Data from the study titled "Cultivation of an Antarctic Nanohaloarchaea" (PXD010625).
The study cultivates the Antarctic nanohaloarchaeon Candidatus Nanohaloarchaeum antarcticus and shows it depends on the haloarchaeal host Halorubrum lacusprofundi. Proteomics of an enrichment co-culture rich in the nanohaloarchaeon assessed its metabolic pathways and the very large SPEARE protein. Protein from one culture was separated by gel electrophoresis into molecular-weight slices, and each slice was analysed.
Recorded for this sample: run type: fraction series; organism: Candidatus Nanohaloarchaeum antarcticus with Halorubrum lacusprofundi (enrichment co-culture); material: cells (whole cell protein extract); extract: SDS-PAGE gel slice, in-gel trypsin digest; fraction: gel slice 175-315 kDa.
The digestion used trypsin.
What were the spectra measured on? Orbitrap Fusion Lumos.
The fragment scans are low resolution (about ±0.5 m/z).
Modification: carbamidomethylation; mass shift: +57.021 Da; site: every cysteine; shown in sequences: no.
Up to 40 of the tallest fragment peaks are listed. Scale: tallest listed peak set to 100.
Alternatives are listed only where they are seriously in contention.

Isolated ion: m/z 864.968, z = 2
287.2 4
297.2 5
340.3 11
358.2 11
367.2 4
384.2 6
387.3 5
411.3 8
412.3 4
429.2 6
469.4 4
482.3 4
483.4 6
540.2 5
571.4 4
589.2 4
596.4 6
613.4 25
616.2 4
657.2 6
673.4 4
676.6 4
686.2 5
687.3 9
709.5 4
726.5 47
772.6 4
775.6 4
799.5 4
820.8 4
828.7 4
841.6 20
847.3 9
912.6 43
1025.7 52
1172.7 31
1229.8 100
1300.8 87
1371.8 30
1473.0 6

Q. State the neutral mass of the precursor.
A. Neutral mass = 2 × (m/z − 1.00728) = 1727.921 Da.

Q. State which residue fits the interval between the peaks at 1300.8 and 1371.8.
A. gap=71.0; residue=alanine (A); residue mass=71.0

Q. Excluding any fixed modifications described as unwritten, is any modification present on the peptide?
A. No, none.

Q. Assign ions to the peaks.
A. 340.3 is b4-H2O, 358.2 is b4, 411.3 is b5-H2O, 429.2 is b5, 482.3 is b6-H2O, 483.4 is b6-NH3, 540.2 is b7-NH3, 687.3 is b8-NH3, 799.5 is b9-H2O, 841.6 is y7, 912.6 is y8, 1025.7 is y9, 1172.7 is y10, 1229.8 is y11, 1300.8 is y12, 1371.8 is y13, 1473.0 is y14

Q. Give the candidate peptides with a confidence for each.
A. AANTAAGFLAELPEVVR [0.99]